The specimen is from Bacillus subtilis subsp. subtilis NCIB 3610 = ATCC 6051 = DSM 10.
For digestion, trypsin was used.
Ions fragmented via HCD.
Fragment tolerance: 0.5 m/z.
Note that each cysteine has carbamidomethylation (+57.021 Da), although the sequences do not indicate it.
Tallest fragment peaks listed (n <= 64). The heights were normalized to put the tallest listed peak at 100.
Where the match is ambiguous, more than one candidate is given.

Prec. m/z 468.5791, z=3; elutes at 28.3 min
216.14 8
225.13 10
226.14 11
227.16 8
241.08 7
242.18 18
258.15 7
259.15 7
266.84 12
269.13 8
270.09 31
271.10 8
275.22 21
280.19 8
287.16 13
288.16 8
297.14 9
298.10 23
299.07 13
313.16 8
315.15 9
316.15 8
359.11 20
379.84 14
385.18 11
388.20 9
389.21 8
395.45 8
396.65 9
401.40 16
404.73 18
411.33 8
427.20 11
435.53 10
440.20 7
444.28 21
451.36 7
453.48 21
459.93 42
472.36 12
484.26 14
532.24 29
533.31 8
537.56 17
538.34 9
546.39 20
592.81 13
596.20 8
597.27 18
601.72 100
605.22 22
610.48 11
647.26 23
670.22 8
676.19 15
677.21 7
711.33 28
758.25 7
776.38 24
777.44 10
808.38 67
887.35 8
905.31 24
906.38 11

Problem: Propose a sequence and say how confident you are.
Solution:
- ALQWEEDGSIKK [0.99]

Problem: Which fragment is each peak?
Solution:
601.72	y10-H2O++ or y10-NH3++
532.24	y5
776.38	y7
905.31	y8
647.26	y6
453.48	y8++
275.22	y2
546.39	y9++
906.38	y8 M+1
610.48	y10++
777.44	y7 M+1
388.20	y3
313.16	b3
533.31	y5 M+1
887.35	y8-H2O
258.15	y2-NH3
758.25	y7-H2O

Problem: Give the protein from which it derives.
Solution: Probable quorum-quenching lactonase YtnP (ytnP, O34760), residues 263 to 274.

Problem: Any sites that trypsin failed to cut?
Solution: 1 skipped, after K11.